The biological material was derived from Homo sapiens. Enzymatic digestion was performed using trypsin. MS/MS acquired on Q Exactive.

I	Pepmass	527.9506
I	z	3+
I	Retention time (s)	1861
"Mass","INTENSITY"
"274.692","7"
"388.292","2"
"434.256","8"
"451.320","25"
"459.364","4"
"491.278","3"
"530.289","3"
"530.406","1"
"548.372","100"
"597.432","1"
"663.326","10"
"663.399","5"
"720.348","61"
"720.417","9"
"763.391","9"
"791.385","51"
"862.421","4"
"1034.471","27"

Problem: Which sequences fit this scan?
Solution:
- (+304.21)-EGGDGAAGDPK(+304.21) (prob. 0.99)

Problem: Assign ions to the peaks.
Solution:
y2: 548.372
b5: 720.348
b6: 791.385
b9: 1034.471
y1: 451.320
b4: 663.326
y4: 720.417
a6: 763.391
b1: 434.256
y2 2+: 274.692
y3: 663.399
b7: 862.421
b3-H2O: 530.289
b2: 491.278

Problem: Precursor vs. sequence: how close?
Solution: The calculated m/z is 527.9503, so the error is +0.5 ppm.

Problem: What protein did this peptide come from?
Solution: 28 kDa heat- and acid-stable phosphoprotein (PDAP1, Q13442), residues 42 to 52.

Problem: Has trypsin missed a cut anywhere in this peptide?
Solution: No missed cleavages.